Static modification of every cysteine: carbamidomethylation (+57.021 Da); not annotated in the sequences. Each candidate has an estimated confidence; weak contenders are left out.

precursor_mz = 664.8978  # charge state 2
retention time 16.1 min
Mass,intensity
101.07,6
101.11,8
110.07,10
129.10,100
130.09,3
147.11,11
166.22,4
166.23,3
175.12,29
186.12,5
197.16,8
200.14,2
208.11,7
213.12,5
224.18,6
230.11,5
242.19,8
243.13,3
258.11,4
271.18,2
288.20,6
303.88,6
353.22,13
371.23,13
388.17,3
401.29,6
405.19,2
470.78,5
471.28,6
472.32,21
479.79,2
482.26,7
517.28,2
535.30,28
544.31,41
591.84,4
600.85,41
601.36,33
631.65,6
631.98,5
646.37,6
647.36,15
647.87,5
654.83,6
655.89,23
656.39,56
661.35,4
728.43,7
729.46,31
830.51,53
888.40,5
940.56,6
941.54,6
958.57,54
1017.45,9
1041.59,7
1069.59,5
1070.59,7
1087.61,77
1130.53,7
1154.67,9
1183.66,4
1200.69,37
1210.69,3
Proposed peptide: KLEQTKEALLR
Conf.: 0.99
Modified residues: none | Elemental formula: C58H105N17O18 | Calculated mass: 1327.7823 Da | Precursor mass error: -1.0 ppm | Share of listed intensity explained: 74% | Bond coverage: 10 of 10 | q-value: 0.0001 | Source protein: Inter-alpha-trypsin inhibitor heavy chain H3 (ITIH3, Q06033) | Taxon: Homo sapiens | Precursor neutral mass: 1327.781 Da
Ion assignments:
- y1, 175.12
- y2, 288.20
- y3, 401.29
- y4, 472.32
- y5, 601.36
- y6, 729.46
- y7, 830.51
- y8, 958.57
- y8 2+, 479.79
- y9, 1087.61
- y9 2+, 544.31
- y10, 1200.69
- y10 2+, 600.85
- b2, 242.19
- b3, 371.23
- b6, 728.43
- b9, 1041.59
- b10, 1154.67
- y2-NH3, 271.18
- y8-H2O, 940.56
- y8-NH3, 941.54
- y8-H2O 2+, 470.78
- y8-NH3 2+, 471.28
- y9-H2O, 1069.59
- y9-NH3, 1070.59
- y9-H2O 2+, 535.30
- y10-NH3, 1183.66
- y10-H2O 2+, 591.84
- b2-H2O, 224.18
- b3-H2O, 353.22
- b4-NH3, 482.26
- a1, 101.11
- parent-H2O 2+, 655.89
- parent-NH3 2+, 656.39
- QT internal, 230.11
- LE internal, 243.13
- EQ internal, 258.11
- Q immonium, 101.07

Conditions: The sample analysed here came from Homo sapiens. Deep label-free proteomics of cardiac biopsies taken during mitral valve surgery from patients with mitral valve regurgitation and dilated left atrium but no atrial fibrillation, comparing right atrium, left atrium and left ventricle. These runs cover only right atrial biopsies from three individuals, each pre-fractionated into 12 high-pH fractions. Conditions of this sample: material: right atrium biopsy; clinical group: mitral valve regurgitation; fraction: 9. Peptides were produced with trypsin as the protease. Fragmentation by HCD; spectra measured on Q Exactive.